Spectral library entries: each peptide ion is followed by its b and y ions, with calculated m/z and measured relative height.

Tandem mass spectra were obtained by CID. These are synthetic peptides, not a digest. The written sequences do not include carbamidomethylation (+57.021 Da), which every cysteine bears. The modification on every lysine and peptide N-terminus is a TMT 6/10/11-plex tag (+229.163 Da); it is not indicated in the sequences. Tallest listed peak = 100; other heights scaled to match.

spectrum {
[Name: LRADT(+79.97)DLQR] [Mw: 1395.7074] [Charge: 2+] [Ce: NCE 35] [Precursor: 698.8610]
                m/e  Relative intensity                 ion
             303.18                   3                  y2
             343.25                   3                  b1
             416.26                  64                  y3
             491.23                   1                b6²⁺
             499.36                  10                  b2
             527.74                   2                y8²⁺
             531.29                  34                  y4
             570.39                   4                  b3
             611.81                   6                b8²⁺
             685.42                 100                  b4
             712.30                  21                  y5
             827.33                   2                  y6
             866.43                   4                  b5
             898.37                   6                  y7
             981.46                  33                  b6
            1054.47                   3                  y8
            1094.54                   4                  b7
            1222.60                   9                  b8
}

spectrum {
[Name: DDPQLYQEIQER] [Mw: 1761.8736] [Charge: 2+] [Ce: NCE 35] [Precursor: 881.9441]
                m/e  Relative intensity                 ion
             345.20                  11                  b1
             432.22                   1                  y3
             460.22                  70                  b2
             545.30                   7                  y4
             674.35                   2                  y5
             685.34                   5                  b4
             798.42                   7                  b5
             802.41                   5                  y6
             961.48                   6                  b6
             965.47                   8                  y7
            1078.55                   4                  y8
            1089.54                   4                  b7
            1218.58                   7                  b8
            1303.66                 100                 y10
            1331.67                   3                  b9
            1418.69                   7                 y11
            1459.73                   1                 b10
            1588.77                   4                 b11
}

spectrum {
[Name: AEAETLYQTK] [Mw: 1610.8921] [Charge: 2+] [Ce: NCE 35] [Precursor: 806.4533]
                m/e  Relative intensity                 ion
             301.21                  22                  b1
             376.28                  35                  y1
             430.25                  56                  b2
             477.32                  52                  y2
             501.29                  31                  b3
             605.38                  50                  y3
             630.33                  80                  b4
             731.38                  61                  b5
             768.45                 100                  y4
             844.46                  70                  b6
             881.53                  41                  y5
             982.58                  68                  y6
            1007.52                  54                  b7
            1111.62                  31                  y7
            1135.58                  40                  b8
            1182.66                  50                  y8
            1236.63                  18                  b9
            1311.70                  27                  y9
}

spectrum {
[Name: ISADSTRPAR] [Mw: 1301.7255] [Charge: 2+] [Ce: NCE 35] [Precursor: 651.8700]
                m/e  Relative intensity                 ion
             343.25                  23                  b1
             344.20                   5                y6²⁺
             430.29                   5                  b2
             480.75                  16                y9²⁺
             499.31                   2                  y4
             501.32                   5                  b3
             529.30                   1                b8²⁺
             564.81                  30                b9²⁺
             600.36                   4                  y5
             616.35                 100                  b4
             687.39                  52                  y6
             703.38                   3                  b5
             802.42                   4                  y7
             804.43                   6                  b6
             873.45                   1                  y8
             960.53                  16                  b7
            1128.62                   7                  b9
}

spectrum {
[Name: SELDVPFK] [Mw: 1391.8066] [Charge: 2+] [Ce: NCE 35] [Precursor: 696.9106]
                m/e  Relative intensity                 ion
             317.20                   3                  b1
             376.28                  15                  y1
             417.75                   4                y5²⁺
             446.24                  14                  b2
             523.34                   4                  y2
             559.33                   9                  b3
             620.40                  76                  y3
             674.36                 100                  b4
             719.47                  67                  y4
             773.42                  41                  b5
             834.49                   9                  y5
             947.58                  10                  y6
            1017.55                   4                  b7
            1076.62                   2                  y7
}

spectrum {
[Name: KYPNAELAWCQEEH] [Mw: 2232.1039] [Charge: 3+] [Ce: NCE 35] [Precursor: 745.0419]
                m/e  Relative intensity                 ion
             285.12                   2                  y2
             294.22                   1                b1²⁺
             375.75                   3                b2²⁺
             414.16                   2                  y3
             481.30                   4                b4²⁺
             516.82                   4                b5²⁺
             542.22                   1                  y4
             581.34                  24                b6²⁺
             587.43                   6                  b1
             637.88                  26                b7²⁺
             673.40                  49                b8²⁺
             702.25                   7                  y5
             750.49                   4                  b2
             766.44                  22                b9²⁺
             846.45                  20               b10²⁺
             847.54                   3                  b3
             888.33                   8                  y6
             910.48                  19               b11²⁺
             959.37                   6                  y7
             961.59                   6                  b4
             975.00                  48               b12²⁺
            1032.62                   1                  b5
            1039.52                 100               b13²⁺
            1072.45                   4                  y8
            1161.67                   3                  b6
            1201.49                   1                  y9
            1272.53                   1                 y10
            1274.75                   3                  b7
            1345.79                   6                  b8
            1483.63                   1                 y12
            1531.87                   3                  b9
}

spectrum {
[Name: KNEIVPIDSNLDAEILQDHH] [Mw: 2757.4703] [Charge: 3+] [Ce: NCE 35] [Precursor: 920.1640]
                m/e  Relative intensity                 ion
             293.14                   3                  y2
             294.22                   2                b1²⁺
             351.24                   4                b2²⁺
             381.70                   1                y6²⁺
             408.16                   3                  y3
             415.76                  55                b3²⁺
             472.30                  45                b4²⁺
             481.74                   1                y8²⁺
             521.84                  87                b5²⁺
             536.22                   7                  y4
             539.25                   5                y9²⁺
             570.36                  15                b6²⁺
             587.43                   8                  b1
             626.91                  14                b7²⁺
             649.31                  15                  y5
             652.82                   7               y11²⁺
             684.42                  79                b8²⁺
             696.33                   4               y12²⁺
             701.47                   6                  b2
             727.93                   8                b9²⁺
             753.84                   6               y13²⁺
             762.39                  18                  y6
             784.96                  27               b10²⁺
             810.39                  10               y14²⁺
             830.51                  14                  b3
             841.50                  46               b11²⁺
             858.91                  26               y15²⁺
             891.43                  13                  y7
             899.01                  51               b12²⁺
             908.45                   7               y16²⁺
             934.53                  11               b13²⁺
             943.60                  26                  b4
             962.47                  27                  y8
             999.05                  42               b14²⁺
            1029.51                   4               y18²⁺
            1042.67                 100                  b5
            1055.59                  46               b15²⁺
            1077.50                  27                  y9
            1086.53                   2               y19²⁺
            1112.14                  18               b16²⁺
            1139.72                   3                  b6
            1176.16                  18               b17²⁺
            1190.58                   9                 y10
            1233.68                  73               b18²⁺
            1252.80                   7                  b7
            1302.21                  33               b19²⁺
            1304.62                   8                 y11
            1367.83                  11                  b8
            1391.66                  23                 y12
            1454.86                   2                  b9
            1506.68                   7                 y13
            1619.77                   2                 y14
            1681.99                   3                 b11
            1716.82                  23                 y15
            1815.89                   2                 y16
}

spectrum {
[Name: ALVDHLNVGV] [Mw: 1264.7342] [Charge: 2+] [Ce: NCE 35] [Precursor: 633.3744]
                m/e  Relative intensity                 ion
             383.23                  13                b5²⁺
             388.22                   2                  y4
             414.29                   1                  b2
             439.77                  13                b6²⁺
             483.27                   5                y9²⁺
             496.79                 100                b7²⁺
             501.30                   1                  y5
             513.36                   2                  b3
             546.32                  93                b8²⁺
             574.83                  23                b9²⁺
             628.39                   3                  b4
             765.45                   9                  b5
             878.53                  11                  b6
}

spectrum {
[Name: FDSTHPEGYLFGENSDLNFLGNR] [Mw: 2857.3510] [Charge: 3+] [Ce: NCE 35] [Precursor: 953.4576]
                m/e  Relative intensity                 ion
             346.18                   9                  y3
             377.24                   5                  b1
             409.21                   6                b5²⁺
             417.24                   1                y7²⁺
             457.73                   2                b6²⁺
             459.27                  10                  y4
             474.75                   2                y8²⁺
             492.27                  21                  b2
             522.25                  20                b7²⁺
             550.76                  24                b8²⁺
             575.29                   2               y10²⁺
             579.30                   5                  b3
             606.34                  13                  y5
             632.30                  59                b9²⁺
             639.81                   2               y11²⁺
             668.32                   4               y12²⁺
             680.35                  24                  b4
             688.84                  60               b10²⁺
             720.38                  18                  y6
             741.85                   5               y13²⁺
             762.37                  51               b11²⁺
             790.88                  28               b12²⁺
             798.39                   6               y14²⁺
             817.40                 100                  b5
             833.46                  40                  y7
             855.40                  43               b13²⁺
             879.93                   7               y15²⁺
             908.44                   7               y16²⁺
             912.43                  34               b14²⁺
             914.46                   6                  b6
             972.96                   4               y17²⁺
            1013.46                  52               b16²⁺
            1021.48                  62               y18²⁺
            1035.52                  26                  y9
            1043.50                   9                  b7
            1070.00                  17               b17²⁺
            1090.01                   4               y19²⁺
            1100.52                   6                  b8
            1127.02                  29               b18²⁺
            1140.54                   5               y20²⁺
            1149.56                  30                 y10
            1184.05                  10               y21²⁺
            1200.55                  30               b19²⁺
            1241.57                   5               y22²⁺
            1257.09                  33               b20²⁺
            1263.58                  10                  b9
            1278.61                  17                 y11
            1285.61                   7               b21²⁺
            1335.63                  66                 y12
            1342.63                  12               b22²⁺
            1376.67                   9                 b10
            1482.70                  41                 y13
            1523.74                   2                 b11
            1580.76                   2                 b12
            1595.78                  10                 y14
            1758.84                   1                 y15
            1815.87                   6                 y16
}

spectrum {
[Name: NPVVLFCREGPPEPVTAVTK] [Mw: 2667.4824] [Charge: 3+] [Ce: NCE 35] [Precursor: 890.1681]
                m/e  Relative intensity                 ion
             324.22                   2                y4²⁺
             344.21                  21                  b1
             376.28                  13                  y1
             441.27                   3                  b2
             472.80                   3                y7²⁺
             477.32                  10                  y2
             540.33                   9                  b3
             576.39                   8                  y3
             608.35                   5                b8²⁺
             634.38                   7               y10²⁺
             639.40                  13                  b4
             647.43                   6                  y4
             662.89                   1               y11²⁺
             672.87                   8                b9²⁺
             701.38                  10               b10²⁺
             727.41                   3               y12²⁺
             748.48                  11                  y5
             749.91                   7               b11²⁺
             752.49                   9                  b5
             798.43                   2               b12²⁺
             805.46                   5               y13²⁺
             847.55                   5                  y6
             862.95                  58               b13²⁺
             899.56                   4                  b6
             911.48                   2               b14²⁺
             944.60                  32                  y7
             959.01                   5               y15²⁺
             961.01                   9               b15²⁺
            1011.54                   2               b16²⁺
            1015.55                  22               y16²⁺
            1047.06                   7               b17²⁺
            1059.59                   4                  b7
            1065.08                  16               y17²⁺
            1073.64                   3                  y8
            1096.59                  11               b18²⁺
            1114.62                   8               y18²⁺
            1147.11                   4               b19²⁺
            1163.15                 100               y19²⁺
            1170.69                   4                  y9
            1215.69                   2                  b8
            1267.75                   5                 y10
            1324.77                   6                 y11
            1344.73                   2                  b9
            1401.75                   4                 b10
            1453.81                   2                 y12
            1724.90                   2                 b13
}

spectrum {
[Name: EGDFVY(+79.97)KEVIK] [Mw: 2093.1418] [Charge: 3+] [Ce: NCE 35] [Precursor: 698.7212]
                m/e  Relative intensity                 ion
             359.21                  13                  b1
             376.28                  33                  y1
             416.23                   4                  b2
             489.36                  30                  y2
             531.26                 100                  b3
             537.87                  10                y5²⁺
             588.43                  21                  y3
             659.38                  17                y6²⁺
             678.33                  10                  b4
             689.35                   6                b7²⁺
             708.92                   7                y7²⁺
             717.47                  12                  y4
             753.87                  47                b8²⁺
             777.40                  10                  b5
             782.45                  88                y8²⁺
             803.40                  47                b9²⁺
             839.96                   6                y9²⁺
             859.94                  48               b10²⁺
             868.48                  16               y10²⁺
            1020.43                   4                  b6
            1074.73                   1                  y5
            1563.90                   1                  y8
}

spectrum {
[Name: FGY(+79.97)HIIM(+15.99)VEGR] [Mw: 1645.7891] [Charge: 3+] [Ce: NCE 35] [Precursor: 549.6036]
                m/e  Relative intensity                 ion
             230.63                   2                y4²⁺
             232.14                  13                  y2
             361.18                   9                  y3
             377.24                   1                  b1
             407.68                 100                b4²⁺
             417.23                   2                y7²⁺
             460.25                  13                  y4
             464.22                  76                b5²⁺
             485.76                   4                y8²⁺
             520.76                  42                b6²⁺
             594.28                  22                b7²⁺
             607.29                  33                  y5
             635.79                   2               y10²⁺
             643.81                  12                b8²⁺
             677.29                   5                  b3
             708.34                  24                b9²⁺
             720.37                  49                  y6
             736.85                   3               b10²⁺
             814.35                  27                  b4
             833.45                   8                  y7
             927.43                   5                  b5
            1040.52                   2                  b6
}